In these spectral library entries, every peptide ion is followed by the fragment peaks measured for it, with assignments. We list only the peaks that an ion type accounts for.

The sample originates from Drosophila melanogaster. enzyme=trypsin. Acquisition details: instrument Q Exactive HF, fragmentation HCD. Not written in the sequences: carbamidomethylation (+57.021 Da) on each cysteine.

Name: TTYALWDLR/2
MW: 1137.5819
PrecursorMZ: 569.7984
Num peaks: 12
86.097 49 L/I immonium
136.076 84 Y immonium
175.106 39 a2
185.093 9 b2-H2O
203.102 26 b2
288.202 100 y2
348.155 19 b3-H2O
403.230 9 y3
589.310 29 y4
702.391 43 y5
773.432 47 y6
936.492 52 y7
Confidence: 99%

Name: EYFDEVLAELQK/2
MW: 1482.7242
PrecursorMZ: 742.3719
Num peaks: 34
120.081 100 F immonium
129.102 19 y1-H2O
130.086 9 y1-NH3
136.076 56 Y immonium
147.113 25 y1
157.133 45 internal-LA-CO
185.129 35 internal-LA
201.089 5 internal-AE
201.123 9 internal-EV-CO
229.117 5 internal-EV
242.149 8 internal-LQ
245.077 20 internal-DE
257.161 8 y2-H2O
258.145 26 y2-NH3
263.103 33 internal-FD
265.118 96 a2
275.103 8 b2-H2O
275.171 17 y2
293.113 27 b2
314.171 8 internal-LAE
344.144 7 internal-DEV
388.256 27 y3
422.171 5 b3-H2O
427.252 5 internal-LAEL
499.288 7 y4-H2O
517.300 20 y4
537.197 16 b4-H2O
588.336 40 y5
666.239 7 b5-H2O
701.422 59 y6
800.488 28 y7
929.526 18 y8
1044.550 31 y9
1191.619 25 y10
Confidence: 99%